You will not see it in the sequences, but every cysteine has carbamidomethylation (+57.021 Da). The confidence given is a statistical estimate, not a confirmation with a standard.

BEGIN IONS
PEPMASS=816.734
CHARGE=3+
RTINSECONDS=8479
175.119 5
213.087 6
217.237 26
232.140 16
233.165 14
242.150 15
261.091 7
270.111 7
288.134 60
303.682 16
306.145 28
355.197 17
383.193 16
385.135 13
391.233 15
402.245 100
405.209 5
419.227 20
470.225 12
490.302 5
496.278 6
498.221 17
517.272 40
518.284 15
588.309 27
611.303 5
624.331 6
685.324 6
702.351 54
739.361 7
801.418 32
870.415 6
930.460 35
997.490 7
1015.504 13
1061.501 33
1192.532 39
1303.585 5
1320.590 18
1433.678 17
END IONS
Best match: GTFIVDPDGIIQMMEVNADGIGR
Chance of being right: 0.99
Alternatives: none
Modifications: none | Calculated monoisotopic mass: 2447.1825 Da | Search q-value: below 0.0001 | Protein match: Alkyl hydroperoxide reductase C (ahpC, O66265) | Organism: Streptococcus mutans | Residues the ladder does not order: G1-F3, V5-I10, G20-I21
Peaks accounted for: 402.245 is y4 | 288.134 is b3-H2O | 702.351 is y7 | 517.272 is y5 | 1192.532 is y11 | 930.460 is y9 | 1061.501 is y10 | 801.418 is y8 | 306.145 is b3 | 588.309 is y6 | 419.227 is b4 | 1320.590 is y12 | 1433.678 is y13 | 232.140 is y2 | 383.193 is int(PDGI) | 391.233 is a4 | 242.150 is int(IQ) | 385.135 is int(DPDG) | 1015.504 is b10 | 261.091 is int(ME) | 997.490 is b10-H2O | 685.324 is y7-NH3 | 496.278 is int(PDGII) | 624.331 is int(PDGIIQ) | 213.087 is int(DP) | 175.119 is y1 | 1303.585 is y12-NH3

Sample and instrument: The sample comes from Streptococcus mutans serotype C. Sample details: material: cytoplasmic membrane; medium: Terleckyj defined medium; genotype: wild type. Digestion: trypsin. The instrument was Q Exactive HF.